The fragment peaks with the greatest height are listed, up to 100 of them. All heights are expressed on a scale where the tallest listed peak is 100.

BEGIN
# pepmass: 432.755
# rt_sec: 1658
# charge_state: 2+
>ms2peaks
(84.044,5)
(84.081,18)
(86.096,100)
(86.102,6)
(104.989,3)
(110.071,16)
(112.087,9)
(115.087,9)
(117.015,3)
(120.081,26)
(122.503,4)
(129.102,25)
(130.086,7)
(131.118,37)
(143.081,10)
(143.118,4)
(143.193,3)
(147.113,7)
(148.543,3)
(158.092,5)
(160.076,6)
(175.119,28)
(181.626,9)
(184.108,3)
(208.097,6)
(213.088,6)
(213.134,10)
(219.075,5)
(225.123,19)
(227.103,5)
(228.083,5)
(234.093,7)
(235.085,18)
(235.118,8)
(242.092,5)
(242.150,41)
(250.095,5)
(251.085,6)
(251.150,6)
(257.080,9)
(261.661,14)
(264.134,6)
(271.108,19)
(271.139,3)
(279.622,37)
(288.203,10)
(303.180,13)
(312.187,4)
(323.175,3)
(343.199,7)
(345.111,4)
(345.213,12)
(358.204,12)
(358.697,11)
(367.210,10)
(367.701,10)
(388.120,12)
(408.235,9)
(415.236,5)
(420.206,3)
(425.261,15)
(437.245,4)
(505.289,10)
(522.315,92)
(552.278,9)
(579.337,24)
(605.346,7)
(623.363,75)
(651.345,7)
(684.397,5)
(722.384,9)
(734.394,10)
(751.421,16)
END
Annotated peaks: y1 = 175.119, y2 = 288.203, y3 = 425.261, y4 = 522.315, y4^2+ = 261.661, y5 = 623.363, y5^2+ = 312.187, y6 = 751.421, b2 = 242.150, b3 = 343.199, y1-NH3 = 158.092, y3-NH3 = 408.235, y4-NH3 = 505.289, y5-H2O = 605.346, y5-H2O^2+ = 303.180, y6-NH3 = 734.394, y6-H2O^2+ = 367.210, y6-NH3^2+ = 367.701, b2-NH3 = 225.123, internal PH = 235.118, internal HL = 251.150, imm(Q-NH3) = 84.044, imm(L/I) = 86.096, imm(H) = 110.071, imm(R-NH3) = 112.087
Peptide: LQTPHLR
Confidence in the match: high, 99%
Alternative assignments: none
Mods: none; Chemical formula: C38H65N13O10; Matched intensity: 54%; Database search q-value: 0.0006; Order not fixed by the main ion series: none

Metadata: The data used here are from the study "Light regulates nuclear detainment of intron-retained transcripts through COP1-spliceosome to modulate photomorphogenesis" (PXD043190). Taxon: Arabidopsis thaliana. Recorded for this sample: genotype: DCS3 overexpression (HA tag); treatment: immunoprecipitation bait DCS3 (HA tag). Digestion was done with trypsin. Setup: Orbitrap Fusion, HCD.